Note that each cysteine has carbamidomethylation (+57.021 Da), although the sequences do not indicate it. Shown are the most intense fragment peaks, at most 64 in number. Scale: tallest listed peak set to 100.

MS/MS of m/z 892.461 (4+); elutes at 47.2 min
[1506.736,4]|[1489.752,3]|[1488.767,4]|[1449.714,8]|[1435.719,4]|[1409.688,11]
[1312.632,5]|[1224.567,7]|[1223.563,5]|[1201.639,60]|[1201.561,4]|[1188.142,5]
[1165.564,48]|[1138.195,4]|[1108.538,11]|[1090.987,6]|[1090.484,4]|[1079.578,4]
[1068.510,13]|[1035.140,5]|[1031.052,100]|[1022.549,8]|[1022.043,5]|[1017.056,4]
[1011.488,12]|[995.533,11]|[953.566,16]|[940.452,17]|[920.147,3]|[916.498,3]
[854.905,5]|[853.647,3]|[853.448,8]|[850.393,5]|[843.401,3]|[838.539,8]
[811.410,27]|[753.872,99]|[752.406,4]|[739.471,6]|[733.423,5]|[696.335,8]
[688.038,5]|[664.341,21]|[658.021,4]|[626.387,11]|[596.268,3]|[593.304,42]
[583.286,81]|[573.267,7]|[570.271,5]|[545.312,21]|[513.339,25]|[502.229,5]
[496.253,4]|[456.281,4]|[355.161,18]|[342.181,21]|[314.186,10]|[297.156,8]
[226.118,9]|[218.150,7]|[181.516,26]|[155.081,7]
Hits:
  KDVIGILVDPTTGRPPGDSAAPPFPGAEFAPYSAR	99%
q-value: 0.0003 | Protein match: Nicastrin (CHLRE_06g294400v5, A0A2K3DQH1) | Organism: Chlamydomonas reinhardtii | Precursor neutral mass: 3565.815 Da
Fragment ions:
[1506.736,4] y14|[1489.752,3] ?|[1488.767,4] ?|[1449.714,8] ?|[1435.719,4] ?|[1409.688,11] y13
[1312.632,5] y12|[1224.567,7] ?|[1223.563,5] ?|[1201.639,60] b24²⁺|[1201.561,4] ?|[1188.142,5] ?
[1165.564,48] y11|[1138.195,4] ?|[1108.538,11] ?|[1090.987,6] ?|[1090.484,4] ?|[1079.578,4] b22²⁺
[1068.510,13] y10|[1035.140,5] ?|[1031.052,100] b21²⁺|[1022.549,8] b21-H2O²⁺ iso1|[1022.043,5] b21-H2O²⁺|[1017.056,4] ?
[1011.488,12] y9|[995.533,11] b20²⁺|[953.566,16] b9|[940.452,17] y8|[920.147,3] ?|[916.498,3] b18²⁺
[854.905,5] ?|[853.647,3] ?|[853.448,8] ?|[850.393,5] ?|[843.401,3] ?|[838.539,8] b8
[811.410,27] y7|[753.872,99] y14²⁺|[752.406,4] b23³⁺|[739.471,6] b7|[733.423,5] b14²⁺|[696.335,8] y13-H2O²⁺
[688.038,5] ?|[664.341,21] y6|[658.021,4] ?|[626.387,11] b6|[596.268,3] ?|[593.304,42] y5
[583.286,81] y11²⁺|[573.267,7] int. PGAEFA|[570.271,5] ?|[545.312,21] ?|[513.339,25] ?|[502.229,5] int. PGAEF
[496.253,4] y4|[456.281,4] b4|[355.161,18] int. PGAE|[342.181,21] int. PPF|[314.186,10] ?|[297.156,8] y5²⁺
[226.118,9] b2-H2O|[218.150,7] ?|[181.516,26] ?|[155.081,7] int. PG

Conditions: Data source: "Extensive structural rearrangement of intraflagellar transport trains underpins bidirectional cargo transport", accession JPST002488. Source species: Chlamydomonas reinhardtii. The study determines the structure of retrograde intraflagellar transport trains in Chlamydomonas cilia using cryo-electron tomography and in situ cross-linking mass spectrometry. Cilia from a temperature-sensitive dynein-2 mutant, shifted to the restrictive temperature to enrich retrograde trains, were cross-linked with DSSO during deciliation. Size-exclusion fractions of the digest were analysed by LC-MS in two independent preparations. Sample conditions: strain: CC-4422 (dhc1b-3, mt+); genotype: dhc1b-3 temperature-sensitive dynein-2 heavy chain mutant; material: cilia; treatment: 34 °C for 10 hours, in situ DSSO cross-linking; medium: Tris-acetate-phosphate (TAP); extract: DSSO cross-linked peptides, size exclusion chromatography fraction; fraction: SEC B2. The proteins had been digested by trypsin. Spectra from Orbitrap Eclipse.